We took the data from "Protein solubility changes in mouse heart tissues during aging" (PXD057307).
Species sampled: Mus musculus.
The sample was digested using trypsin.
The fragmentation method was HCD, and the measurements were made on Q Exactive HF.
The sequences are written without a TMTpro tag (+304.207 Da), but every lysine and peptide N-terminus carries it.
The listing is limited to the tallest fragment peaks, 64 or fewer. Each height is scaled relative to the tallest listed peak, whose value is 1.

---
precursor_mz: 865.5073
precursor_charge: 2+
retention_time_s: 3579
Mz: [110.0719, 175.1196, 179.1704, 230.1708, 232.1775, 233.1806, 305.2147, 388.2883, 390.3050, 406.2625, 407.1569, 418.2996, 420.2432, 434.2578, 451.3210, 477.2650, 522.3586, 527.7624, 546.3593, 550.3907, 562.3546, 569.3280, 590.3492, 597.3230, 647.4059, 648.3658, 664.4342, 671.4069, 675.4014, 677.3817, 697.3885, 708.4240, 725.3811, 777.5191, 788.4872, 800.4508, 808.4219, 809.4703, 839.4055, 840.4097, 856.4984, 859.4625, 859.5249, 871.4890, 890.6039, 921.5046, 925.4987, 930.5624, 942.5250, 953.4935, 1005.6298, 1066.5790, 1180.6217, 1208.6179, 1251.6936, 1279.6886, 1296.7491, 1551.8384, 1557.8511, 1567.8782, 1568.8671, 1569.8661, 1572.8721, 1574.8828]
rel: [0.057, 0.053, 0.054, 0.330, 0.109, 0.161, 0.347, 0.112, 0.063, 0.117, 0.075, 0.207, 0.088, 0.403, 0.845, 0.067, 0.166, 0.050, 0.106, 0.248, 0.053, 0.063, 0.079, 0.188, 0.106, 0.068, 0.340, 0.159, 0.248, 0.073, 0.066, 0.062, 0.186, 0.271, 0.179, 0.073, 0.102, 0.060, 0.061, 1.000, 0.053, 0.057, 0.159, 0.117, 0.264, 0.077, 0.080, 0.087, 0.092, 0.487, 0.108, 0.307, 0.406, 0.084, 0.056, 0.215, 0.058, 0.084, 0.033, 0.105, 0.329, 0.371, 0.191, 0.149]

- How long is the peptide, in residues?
  It contains 10 residues.

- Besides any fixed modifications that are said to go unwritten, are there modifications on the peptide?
  No.

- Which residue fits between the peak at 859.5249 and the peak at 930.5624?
  The gap comes to 71.0375. The residue that fits is alanine (A), residue mass 71.0371.

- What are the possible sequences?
  LQELAAEGYK (confidence 99%)

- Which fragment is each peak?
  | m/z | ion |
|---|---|
| 451.3210 | y1 |
| 305.2147 | cleaved tag |
| 675.4014 | b3 |
| 1279.6886 | b9 |
| 418.2996 | b1 |
| 788.4872 | b4 |
| 859.5249 | b5 |
| 671.4069 | y3 |
| 871.4890 | y5 |
| 546.3593 | b2 |
| 647.4059 | a3 |
| 942.5250 | y6 |
| 930.5624 | b6 |
| 925.4987 | y6-NH3 |
| 800.4508 | y4 |
| 390.3050 | a1 |
| 1251.6936 | a9 |
| 856.4984 | precursor-H2O(2+) |
Looks chimeric with: EYQDLLNVK, charge 2, m/z 865.51; its peaks: y2 550.3907, b2 597.3230, y3 664.4342, b3 725.3811, y4 777.5191, b4 840.4097, y5 890.6039, b5 953.4935, y6 1005.6298, b6 1066.5790, b7 1180.6217, y8 1296.7491